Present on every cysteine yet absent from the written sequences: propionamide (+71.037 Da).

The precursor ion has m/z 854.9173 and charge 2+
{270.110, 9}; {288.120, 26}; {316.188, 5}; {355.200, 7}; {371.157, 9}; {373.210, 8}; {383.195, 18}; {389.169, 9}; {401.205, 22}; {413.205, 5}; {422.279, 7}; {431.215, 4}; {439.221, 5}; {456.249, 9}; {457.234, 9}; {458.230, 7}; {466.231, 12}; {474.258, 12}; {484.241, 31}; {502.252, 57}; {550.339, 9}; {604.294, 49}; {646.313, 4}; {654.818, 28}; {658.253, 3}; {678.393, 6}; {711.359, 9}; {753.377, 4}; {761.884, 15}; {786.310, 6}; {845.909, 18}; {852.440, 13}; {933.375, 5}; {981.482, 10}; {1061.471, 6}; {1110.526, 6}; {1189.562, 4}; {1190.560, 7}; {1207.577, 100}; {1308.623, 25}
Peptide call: ADTLTPEECQQFKK (prob. 0.99)
Monoisotopic mass: 1707.8138 Da | Precursor error: +3.7 ppm | Matched intensity: 86% | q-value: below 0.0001 | Precursor neutral mass: 1707.820 Da
Peak assignments: 422.279 y3, 550.339 y4, 678.393 y5, 852.440 y6, 981.482 y7, 1110.526 y8, 1207.577 y9, 604.294 y9++, 1308.623 y10, 654.818 y10++, 711.359 y11++, 761.884 y12++, 288.120 b3, 401.205 b4, 502.252 b5, 1189.562 y9-H2O, 1190.560 y9-NH3, 646.313 y10-NH3++, 753.377 y12-NH3++, 270.110 b3-H2O, 383.195 b4-H2O, 484.241 b5-H2O, 373.210 a4, 474.258 a5, 845.909 parent-H2O++, 316.188 int. TLT, 431.215 int. DTLT, 658.253 int. PEECQ, 786.310 int. PEECQQ

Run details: This one is from Homo sapiens. Sample details: material: cerebral cortex; clinical group: Alzheimer disease; extract: sarkosyl-insoluble fraction. The digestion used trypsin. The spectra were recorded on timsTOF Pro.